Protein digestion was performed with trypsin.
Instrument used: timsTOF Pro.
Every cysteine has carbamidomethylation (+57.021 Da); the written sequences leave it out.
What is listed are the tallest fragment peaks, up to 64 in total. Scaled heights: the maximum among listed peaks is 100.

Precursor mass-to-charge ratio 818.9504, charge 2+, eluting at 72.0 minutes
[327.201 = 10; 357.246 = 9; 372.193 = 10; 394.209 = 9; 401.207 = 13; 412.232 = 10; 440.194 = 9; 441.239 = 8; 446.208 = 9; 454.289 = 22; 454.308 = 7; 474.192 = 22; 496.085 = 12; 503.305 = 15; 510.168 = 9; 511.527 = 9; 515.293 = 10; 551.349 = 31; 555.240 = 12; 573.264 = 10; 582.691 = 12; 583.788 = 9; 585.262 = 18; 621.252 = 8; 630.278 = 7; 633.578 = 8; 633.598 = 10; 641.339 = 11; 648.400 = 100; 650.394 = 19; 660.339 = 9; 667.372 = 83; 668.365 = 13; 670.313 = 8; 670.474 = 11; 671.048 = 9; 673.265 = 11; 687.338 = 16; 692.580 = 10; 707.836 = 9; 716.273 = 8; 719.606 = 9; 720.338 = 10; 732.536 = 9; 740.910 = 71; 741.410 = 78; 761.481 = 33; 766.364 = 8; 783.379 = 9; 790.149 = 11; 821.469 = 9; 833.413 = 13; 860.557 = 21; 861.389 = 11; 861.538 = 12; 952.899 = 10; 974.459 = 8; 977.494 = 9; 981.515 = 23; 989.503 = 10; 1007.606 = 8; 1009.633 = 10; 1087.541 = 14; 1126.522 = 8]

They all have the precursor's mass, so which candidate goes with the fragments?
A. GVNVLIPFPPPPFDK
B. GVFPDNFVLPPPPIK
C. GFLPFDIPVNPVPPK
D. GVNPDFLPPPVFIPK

Best fit: B
The b and y ions that match come to 1 for A, 10 for B, 0 for C and 3 for D.

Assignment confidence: almost certain
Fragment assignments: 648.400 y6, 667.372 y12^2+, 741.410 y13^2+ isotope, 740.910 y13^2+, 761.481 y7, 551.349 y5, 474.192 internal FPDN, 860.557 y8, 401.207 b4, 989.503 b9, 573.264 internal PDNFV, 357.246 y3, 1007.606 y9, 454.308 y4, 630.278 b6